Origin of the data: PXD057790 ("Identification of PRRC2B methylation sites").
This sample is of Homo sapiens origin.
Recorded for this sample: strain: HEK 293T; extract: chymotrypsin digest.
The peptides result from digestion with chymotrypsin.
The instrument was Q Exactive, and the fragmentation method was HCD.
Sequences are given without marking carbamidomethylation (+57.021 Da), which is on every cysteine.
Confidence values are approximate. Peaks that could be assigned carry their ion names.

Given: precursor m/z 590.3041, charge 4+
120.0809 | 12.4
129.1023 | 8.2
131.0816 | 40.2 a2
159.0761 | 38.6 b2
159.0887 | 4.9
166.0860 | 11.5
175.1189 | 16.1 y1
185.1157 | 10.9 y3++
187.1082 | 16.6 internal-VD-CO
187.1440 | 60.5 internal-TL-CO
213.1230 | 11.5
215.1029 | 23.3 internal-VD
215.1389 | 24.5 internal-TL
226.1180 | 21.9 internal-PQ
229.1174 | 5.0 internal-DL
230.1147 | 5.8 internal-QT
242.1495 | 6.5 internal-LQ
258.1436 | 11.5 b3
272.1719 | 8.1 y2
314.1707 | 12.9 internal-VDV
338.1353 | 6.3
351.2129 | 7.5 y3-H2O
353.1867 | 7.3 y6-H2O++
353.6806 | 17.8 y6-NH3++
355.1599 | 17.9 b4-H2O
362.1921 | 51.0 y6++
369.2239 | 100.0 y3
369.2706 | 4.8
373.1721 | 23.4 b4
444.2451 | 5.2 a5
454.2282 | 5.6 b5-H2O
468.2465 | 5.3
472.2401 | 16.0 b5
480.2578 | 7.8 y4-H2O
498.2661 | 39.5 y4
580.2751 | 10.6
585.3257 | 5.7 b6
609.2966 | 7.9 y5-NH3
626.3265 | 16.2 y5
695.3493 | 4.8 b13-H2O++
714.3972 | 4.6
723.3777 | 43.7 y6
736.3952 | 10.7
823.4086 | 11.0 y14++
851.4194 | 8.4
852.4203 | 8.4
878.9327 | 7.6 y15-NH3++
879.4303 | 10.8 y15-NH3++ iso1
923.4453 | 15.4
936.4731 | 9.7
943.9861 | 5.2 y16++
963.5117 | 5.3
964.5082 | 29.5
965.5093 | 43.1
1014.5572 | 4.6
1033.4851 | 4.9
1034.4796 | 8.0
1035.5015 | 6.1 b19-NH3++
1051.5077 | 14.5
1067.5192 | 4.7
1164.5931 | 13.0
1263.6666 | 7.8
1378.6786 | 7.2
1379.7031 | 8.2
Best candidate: SAVDVLQTLEHVDLDPQEPPR
Match probability: 99%
Other possibilities: none close
Modified residues: none; Molecular formula: C102H164N28O36; Matched intensity: 72%; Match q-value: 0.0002; From protein: Malonyl-CoA-acyl carrier protein transacylase, mitochondrial (MCAT, Q8IVS2); Protein positions: 370-390; Protein's organism: Homo sapiens; Precursor neutral mass: 2357.187 Da; Residues the ladder does not order: S1-A2, T8-D15